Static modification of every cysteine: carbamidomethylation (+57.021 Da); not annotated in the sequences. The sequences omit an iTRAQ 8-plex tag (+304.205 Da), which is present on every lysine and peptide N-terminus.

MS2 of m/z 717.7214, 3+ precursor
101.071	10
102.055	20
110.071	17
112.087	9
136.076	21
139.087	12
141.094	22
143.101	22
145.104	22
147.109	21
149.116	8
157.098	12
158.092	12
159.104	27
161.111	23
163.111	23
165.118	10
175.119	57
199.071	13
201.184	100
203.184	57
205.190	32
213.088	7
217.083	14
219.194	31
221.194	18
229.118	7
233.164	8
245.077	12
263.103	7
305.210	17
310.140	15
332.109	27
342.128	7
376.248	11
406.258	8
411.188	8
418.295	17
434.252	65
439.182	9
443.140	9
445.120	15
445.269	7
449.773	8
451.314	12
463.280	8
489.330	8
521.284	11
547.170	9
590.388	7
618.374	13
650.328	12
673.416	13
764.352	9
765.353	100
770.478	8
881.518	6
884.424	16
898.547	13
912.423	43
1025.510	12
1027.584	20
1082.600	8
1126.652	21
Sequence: ESEDFIVEQYKR
Match confidence: secure, 99%
Other candidates: none found
Formula: C82[13C]14H151N23[15N]2O30; Error: -2.1 ppm; Matched intensity: 43%; Bond coverage: 10 of 11; Order not fixed by the main ion series: Y10-K11
Explained peaks:
mz,ion
175.119,y1
770.478,y3
898.547,y4
449.773,y4²⁺
1027.584,y5
1126.652,y6
434.252,b1
521.284,b2
650.328,b3
765.353,b4
912.423,b5
1025.510,b6
158.092,y1-NH3
590.388,y2-NH3
881.518,y4-NH3
406.258,a1
884.424,a5
332.109,int(SED)
101.071,imm. Q
102.055,imm. E
112.087,imm. R-NH3
136.076,imm. Y
305.210,cleaved tag

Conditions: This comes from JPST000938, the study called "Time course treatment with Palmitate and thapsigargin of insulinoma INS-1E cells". Species: Rattus rattus. Sample details: material: INS-1E insulinoma cells; strain: INS-1E. For digestion, trypsin was used. Fragment spectra were generated by HCD and measured on LTQ Orbitrap Velos.